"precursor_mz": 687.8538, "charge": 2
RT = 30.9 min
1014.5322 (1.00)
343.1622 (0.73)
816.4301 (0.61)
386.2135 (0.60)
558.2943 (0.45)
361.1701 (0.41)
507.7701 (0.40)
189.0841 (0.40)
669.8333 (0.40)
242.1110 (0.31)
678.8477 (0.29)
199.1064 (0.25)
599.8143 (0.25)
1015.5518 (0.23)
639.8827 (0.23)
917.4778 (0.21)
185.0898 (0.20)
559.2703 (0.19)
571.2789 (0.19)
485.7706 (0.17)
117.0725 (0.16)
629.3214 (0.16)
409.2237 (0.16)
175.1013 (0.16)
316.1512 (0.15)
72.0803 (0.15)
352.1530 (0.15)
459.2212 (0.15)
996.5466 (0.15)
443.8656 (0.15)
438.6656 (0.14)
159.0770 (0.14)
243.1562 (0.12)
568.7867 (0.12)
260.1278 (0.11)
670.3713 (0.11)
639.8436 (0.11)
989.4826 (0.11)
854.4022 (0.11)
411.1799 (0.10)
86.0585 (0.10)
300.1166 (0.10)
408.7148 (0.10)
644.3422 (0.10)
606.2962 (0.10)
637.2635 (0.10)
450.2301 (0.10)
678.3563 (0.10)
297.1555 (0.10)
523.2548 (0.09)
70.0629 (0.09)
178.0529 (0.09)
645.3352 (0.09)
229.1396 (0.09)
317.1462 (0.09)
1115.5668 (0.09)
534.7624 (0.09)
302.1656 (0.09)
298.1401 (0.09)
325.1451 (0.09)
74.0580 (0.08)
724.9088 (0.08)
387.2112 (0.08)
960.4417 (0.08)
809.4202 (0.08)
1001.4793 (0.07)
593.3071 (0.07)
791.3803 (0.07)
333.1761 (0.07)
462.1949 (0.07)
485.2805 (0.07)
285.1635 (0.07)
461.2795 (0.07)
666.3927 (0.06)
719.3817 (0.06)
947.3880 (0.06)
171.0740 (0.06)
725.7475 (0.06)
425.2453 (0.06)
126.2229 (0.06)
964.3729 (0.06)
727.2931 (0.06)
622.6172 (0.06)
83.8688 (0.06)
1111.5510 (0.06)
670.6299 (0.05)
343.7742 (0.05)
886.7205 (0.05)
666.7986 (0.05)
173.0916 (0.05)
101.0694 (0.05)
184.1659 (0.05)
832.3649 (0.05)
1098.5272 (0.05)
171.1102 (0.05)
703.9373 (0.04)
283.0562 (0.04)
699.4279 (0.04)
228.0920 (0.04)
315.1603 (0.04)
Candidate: ASTTPTPAYVPNR, 0.99
Modifications: none
Monoisotopic mass: 1373.6939 Da
Intensity explained: 49%
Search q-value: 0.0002
Protein: Putative G3BP-like protein (L484_019077, W9S1W5)
Location: 270-282
Order not fixed by the main ion series: A1-S2, A8-Y9, P11-R13
Assignments: 70.0629 (immonium P), 72.0803 (immonium V), 159.0770 (b2+), 171.0740 (int ST-H2O), 171.1102 (int TP-CO), 189.0841 (int ST), 199.1064 (int TP), 242.1110 (b3-H2O+), 333.1761 (a4+), 343.1622 (b4-H2O+), 361.1701 (b4+), 386.2135 (y3+), 408.7148 (y7++), 485.2805 (y4+), 507.7701 (y9++), 558.2943 (y10++), 559.2703 (b6+), 599.8143 (y11-H2O++), 678.8477 (precursor-H2O++), 719.3817 (y6+), 816.4301 (y7+), 917.4778 (y8+), 989.4826 (b10+), 1014.5322 (y9+), 1115.5668 (y10+)

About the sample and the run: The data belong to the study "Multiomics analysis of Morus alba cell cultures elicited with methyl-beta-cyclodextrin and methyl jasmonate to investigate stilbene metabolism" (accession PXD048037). The specimen is from Morus alba. Experimental condition: material: suspension culture cells; extract: total protein, phenol extraction, tryptic digest. Proteolysis: trypsin. Setup: 6550 iFunnel Q-TOF LC/MS, CID.